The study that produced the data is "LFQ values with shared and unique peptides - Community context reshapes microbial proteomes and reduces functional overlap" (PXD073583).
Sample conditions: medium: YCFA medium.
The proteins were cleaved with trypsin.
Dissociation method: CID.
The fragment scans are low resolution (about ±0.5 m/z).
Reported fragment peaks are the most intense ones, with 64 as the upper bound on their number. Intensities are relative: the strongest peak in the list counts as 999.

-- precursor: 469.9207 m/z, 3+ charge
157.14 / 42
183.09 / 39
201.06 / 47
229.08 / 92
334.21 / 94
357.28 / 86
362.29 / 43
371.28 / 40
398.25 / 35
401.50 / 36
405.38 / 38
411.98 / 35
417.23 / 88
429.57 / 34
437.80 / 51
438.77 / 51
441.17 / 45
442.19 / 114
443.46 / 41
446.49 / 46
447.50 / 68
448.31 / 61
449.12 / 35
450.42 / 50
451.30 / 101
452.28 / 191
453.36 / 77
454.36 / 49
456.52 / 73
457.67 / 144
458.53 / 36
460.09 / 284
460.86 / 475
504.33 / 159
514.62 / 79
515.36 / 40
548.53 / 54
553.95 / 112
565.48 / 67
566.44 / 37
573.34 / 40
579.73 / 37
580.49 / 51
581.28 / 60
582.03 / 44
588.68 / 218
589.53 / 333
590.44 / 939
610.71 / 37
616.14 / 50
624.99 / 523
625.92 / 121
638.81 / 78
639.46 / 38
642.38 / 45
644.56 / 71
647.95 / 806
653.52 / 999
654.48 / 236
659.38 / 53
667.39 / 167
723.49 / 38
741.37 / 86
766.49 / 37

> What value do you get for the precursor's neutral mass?
1406.740 Da, from (m/z − 1.00728) × 3.

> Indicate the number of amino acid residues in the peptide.
Length: 13 residues.

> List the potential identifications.
IDGDKIVYSGVNK - secure

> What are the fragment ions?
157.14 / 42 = ?
183.09 / 39 = ?
201.06 / 47 = ?
229.08 / 92 = b(2)
334.21 / 94 = y(6) 2+
357.28 / 86 = ?
362.29 / 43 = ?
371.28 / 40 = b(7) 2+
398.25 / 35 = ?
401.50 / 36 = ?
405.38 / 38 = ?
411.98 / 35 = ?
417.23 / 88 = y(4)
429.57 / 34 = ?
437.80 / 51 = ?
438.77 / 51 = ?
441.17 / 45 = ?
442.19 / 114 = ?
443.46 / 41 = ?
446.49 / 46 = ?
447.50 / 68 = ?
448.31 / 61 = ?
449.12 / 35 = ?
450.42 / 50 = ?
451.30 / 101 = ?
452.28 / 191 = ?
453.36 / 77 = ?
454.36 / 49 = ?
456.52 / 73 = ?
457.67 / 144 = ?
458.53 / 36 = ?
460.09 / 284 = ?
460.86 / 475 = ?
504.33 / 159 = y(5) or y(9) 2+
514.62 / 79 = ?
515.36 / 40 = ?
548.53 / 54 = ?
553.95 / 112 = ?
565.48 / 67 = ?
566.44 / 37 = ?
573.34 / 40 = ?
579.73 / 37 = ?
580.49 / 51 = ?
581.28 / 60 = ?
582.03 / 44 = ?
588.68 / 218 = ?
589.53 / 333 = ?
590.44 / 939 = y(11) 2+
610.71 / 37 = ?
616.14 / 50 = ?
624.99 / 523 = ?
625.92 / 121 = ?
638.81 / 78 = ?
639.46 / 38 = ?
642.38 / 45 = b(6)
644.56 / 71 = ?
647.95 / 806 = y(12) 2+
653.52 / 999 = ?
654.48 / 236 = ?
659.38 / 53 = ?
667.39 / 167 = y(6)
723.49 / 38 = ?
741.37 / 86 = b(7)
766.49 / 37 = y(7)

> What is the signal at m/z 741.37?
m/z 741.37 is labelled b(7), which refers to the first 7 residues (IDGDKIV), charge 1+.

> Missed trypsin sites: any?
1: after K5.

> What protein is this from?
Diaminopimelate decarboxylase (SAMN02745229_03873, A0A1M6FA70, Butyrivibrio fibrisolvens), residues 80 to 92.